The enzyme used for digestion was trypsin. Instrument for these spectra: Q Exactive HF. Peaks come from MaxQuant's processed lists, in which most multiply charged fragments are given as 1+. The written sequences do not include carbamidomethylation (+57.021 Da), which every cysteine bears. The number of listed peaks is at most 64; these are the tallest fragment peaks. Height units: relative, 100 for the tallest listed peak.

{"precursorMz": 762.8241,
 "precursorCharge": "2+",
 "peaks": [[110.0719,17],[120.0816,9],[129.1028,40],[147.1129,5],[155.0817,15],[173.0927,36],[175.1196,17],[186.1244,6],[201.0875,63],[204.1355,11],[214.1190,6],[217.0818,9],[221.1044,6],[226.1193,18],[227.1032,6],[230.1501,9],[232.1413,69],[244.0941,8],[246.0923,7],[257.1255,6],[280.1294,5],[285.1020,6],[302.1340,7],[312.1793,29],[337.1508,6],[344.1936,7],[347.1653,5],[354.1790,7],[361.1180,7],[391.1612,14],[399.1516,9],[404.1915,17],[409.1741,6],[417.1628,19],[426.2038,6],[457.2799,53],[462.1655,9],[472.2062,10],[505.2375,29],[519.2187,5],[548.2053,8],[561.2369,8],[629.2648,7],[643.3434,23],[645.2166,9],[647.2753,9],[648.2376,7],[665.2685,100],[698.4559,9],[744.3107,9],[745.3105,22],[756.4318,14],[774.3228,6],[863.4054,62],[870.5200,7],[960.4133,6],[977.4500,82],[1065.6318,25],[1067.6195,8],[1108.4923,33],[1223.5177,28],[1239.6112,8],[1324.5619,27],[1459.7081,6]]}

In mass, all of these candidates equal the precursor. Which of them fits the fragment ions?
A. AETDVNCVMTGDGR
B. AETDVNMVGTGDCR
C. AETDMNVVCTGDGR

The answer is AETDMNVVCTGDGR, option C.

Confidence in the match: 0.99
Peak identities:
m/z 175.1196: y1
m/z 232.1413: y2
m/z 347.1653: y3
m/z 404.1915: y4
m/z 505.2375: y5
m/z 665.2685: y6
m/z 863.4054: y8
m/z 977.4500: y9
m/z 1108.4923: y10
m/z 1223.5177: y11
m/z 1324.5619: y12
m/z 201.0875: b2
m/z 302.1340: b3
m/z 417.1628: b4
m/z 548.2053: b5
m/z 648.2376: y6-NH3
m/z 399.1516: b4-H2O
m/z 645.2166: b6-NH3
m/z 173.0927: a2
m/z 186.1244: int(NV-CO)
m/z 214.1190: int(NV)
m/z 217.0818: int(TD)
m/z 246.0923: int(MN)
m/z 361.1180: int(DMN)
m/z 462.1655: int(TDMN)